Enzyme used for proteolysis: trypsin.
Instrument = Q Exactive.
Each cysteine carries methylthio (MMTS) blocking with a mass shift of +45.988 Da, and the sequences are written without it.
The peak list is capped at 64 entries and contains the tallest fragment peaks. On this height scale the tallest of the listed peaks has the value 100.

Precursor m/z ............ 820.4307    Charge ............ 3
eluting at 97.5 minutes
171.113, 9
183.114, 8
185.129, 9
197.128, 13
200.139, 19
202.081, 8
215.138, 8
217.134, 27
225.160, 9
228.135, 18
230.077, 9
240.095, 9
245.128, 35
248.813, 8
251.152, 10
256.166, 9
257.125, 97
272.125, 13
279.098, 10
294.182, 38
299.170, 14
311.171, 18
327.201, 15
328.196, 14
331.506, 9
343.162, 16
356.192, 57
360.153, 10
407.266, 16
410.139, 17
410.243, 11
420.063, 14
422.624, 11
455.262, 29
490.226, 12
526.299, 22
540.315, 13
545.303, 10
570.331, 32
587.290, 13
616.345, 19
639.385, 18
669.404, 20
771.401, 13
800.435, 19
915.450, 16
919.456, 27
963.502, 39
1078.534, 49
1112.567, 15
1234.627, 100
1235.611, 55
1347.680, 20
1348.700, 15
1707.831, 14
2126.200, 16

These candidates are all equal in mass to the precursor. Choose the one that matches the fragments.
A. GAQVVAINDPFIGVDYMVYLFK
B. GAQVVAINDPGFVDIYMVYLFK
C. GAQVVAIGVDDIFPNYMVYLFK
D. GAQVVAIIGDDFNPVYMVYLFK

Option: A; peptide: GAQVVAINDPFIGVDYMVYLFK.

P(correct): 99%
Assignments:
y2	294.182
y3	407.266
y4	570.331
y5	669.404
y6	800.435
y7	963.502
y8	1078.534
y10	1234.627
b3	257.125
b4	356.192
b5	455.262
b6	526.299
b7	639.385
b11	1112.567
b3-NH3	240.095
a4	328.196
VA internal	171.113
AI internal	185.129
QV-CO internal	200.139
ND-CO internal	202.081
PF-CO internal	217.134
QV internal	228.135
ND internal	230.077
PF internal	245.128
GVD internal	272.125
DY internal	279.098
AQV internal	299.170
QVV internal	327.201
IND internal	343.162
DPF internal	360.153
DYM internal	410.139